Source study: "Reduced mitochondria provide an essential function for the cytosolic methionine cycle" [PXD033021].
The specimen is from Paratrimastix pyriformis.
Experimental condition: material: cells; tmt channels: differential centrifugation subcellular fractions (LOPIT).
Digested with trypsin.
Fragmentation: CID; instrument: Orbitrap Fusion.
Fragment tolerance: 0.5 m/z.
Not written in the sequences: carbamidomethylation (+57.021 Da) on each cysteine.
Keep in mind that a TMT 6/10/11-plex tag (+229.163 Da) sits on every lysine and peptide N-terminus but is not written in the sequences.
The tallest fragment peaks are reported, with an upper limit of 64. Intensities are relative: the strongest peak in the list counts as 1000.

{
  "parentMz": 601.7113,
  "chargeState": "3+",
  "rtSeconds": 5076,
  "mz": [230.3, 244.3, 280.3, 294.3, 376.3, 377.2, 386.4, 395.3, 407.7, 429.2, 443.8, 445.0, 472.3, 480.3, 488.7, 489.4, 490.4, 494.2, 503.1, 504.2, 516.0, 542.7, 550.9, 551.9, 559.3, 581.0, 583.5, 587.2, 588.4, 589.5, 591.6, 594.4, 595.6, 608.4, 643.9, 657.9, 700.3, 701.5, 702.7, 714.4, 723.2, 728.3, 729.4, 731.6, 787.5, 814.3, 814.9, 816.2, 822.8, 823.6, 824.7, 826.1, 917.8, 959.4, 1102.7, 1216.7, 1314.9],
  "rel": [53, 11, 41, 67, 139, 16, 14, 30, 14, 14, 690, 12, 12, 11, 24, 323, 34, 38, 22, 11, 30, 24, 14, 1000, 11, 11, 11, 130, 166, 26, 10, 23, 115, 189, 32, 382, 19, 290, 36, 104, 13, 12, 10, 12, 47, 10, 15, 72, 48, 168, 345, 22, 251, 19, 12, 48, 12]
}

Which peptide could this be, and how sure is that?
KPSDTDLVLK
Confidence: almost certain, 99%

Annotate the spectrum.
551.9	b6++
443.8	b4++
657.9	b8++
489.4	y2+
701.5	y4+
608.4	b7++
588.4	y3+
376.3	y1+
595.6	precursor-H2O+++
714.4	b9++
294.3	b1++
1216.7	y9+
494.2	b5++
490.4	y2+ isotope
589.5	y3+ isotope
542.7	b6-H2O++
377.2	y1+ isotope

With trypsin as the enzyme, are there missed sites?
It has none.

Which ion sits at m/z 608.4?
What appears at m/z 608.4 is b7++, namely the first 7 residues (KPSDTDL), charge 2+.

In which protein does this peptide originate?
RING-box protein 1a (PAPYR_12508, A0ABQ8U423), residues 38 to 47; it is shared, with other genes numbering 1.

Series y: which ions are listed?
y1, y2, y3, y4 and y9.